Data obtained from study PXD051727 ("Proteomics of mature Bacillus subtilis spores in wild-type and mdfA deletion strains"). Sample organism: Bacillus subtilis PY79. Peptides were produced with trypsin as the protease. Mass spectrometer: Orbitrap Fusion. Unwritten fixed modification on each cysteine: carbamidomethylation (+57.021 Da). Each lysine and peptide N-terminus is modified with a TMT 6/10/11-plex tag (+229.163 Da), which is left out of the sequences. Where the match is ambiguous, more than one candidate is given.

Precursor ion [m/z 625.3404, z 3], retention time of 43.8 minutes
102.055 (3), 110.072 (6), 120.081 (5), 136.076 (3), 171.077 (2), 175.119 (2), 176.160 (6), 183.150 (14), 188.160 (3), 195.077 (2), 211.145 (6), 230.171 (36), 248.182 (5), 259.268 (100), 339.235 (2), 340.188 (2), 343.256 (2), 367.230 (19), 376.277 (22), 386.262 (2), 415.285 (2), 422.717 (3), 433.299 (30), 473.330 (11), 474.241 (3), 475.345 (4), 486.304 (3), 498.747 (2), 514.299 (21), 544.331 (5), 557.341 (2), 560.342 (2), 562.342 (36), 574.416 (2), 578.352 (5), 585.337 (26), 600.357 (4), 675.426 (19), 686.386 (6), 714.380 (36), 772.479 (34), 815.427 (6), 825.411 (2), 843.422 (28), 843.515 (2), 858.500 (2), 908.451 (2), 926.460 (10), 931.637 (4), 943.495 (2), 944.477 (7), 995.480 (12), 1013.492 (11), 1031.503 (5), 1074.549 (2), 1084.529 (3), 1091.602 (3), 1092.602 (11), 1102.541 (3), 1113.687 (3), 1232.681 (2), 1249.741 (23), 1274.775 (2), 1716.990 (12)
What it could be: {"HFAEETSAPLEGK": 0.99}
Chemical formula: C78[13C]8H134N18[15N]2O26
Precursor error: +0.3 ppm
Intensity explained: 63%
Cleavages seen: 12 of 12
Protein: Coenzyme A biosynthesis bifunctional protein CoaBC (coaBC, O35033)
Species: Bacillus subtilis
Neutral mass: 1872.999 Da
Residues whose order the peaks leave open: none
Explained peaks:
* 102.055 = Imm-E
* 110.072 = Imm-H
* 120.081 = Imm-F
* 183.150 = int. PL-28
* 211.145 = int. PL
* 230.171 = cleaved tag
* 339.235 = a1
* 340.188 = int. PLE
* 367.230 = b1
* 376.277 = y1
* 433.299 = y2
* 486.304 = a2
* 514.299 = b2
* 544.331 = y3-18
* 557.341 = a3
* 562.342 = y3
* 585.337 = b3
* 675.426 = y4
* 686.386 = a4
* 714.380 = b4
* 772.479 = y5
* 815.427 = a5
* 825.411 = b5-18
* 843.422 = b5
* 843.515 = y6
* 926.460 = b6-18
* 944.477 = b6
* 1013.492 = b7-18
* 1031.503 = b7
* 1074.549 = a8
* 1084.529 = b8-18
* 1102.541 = b8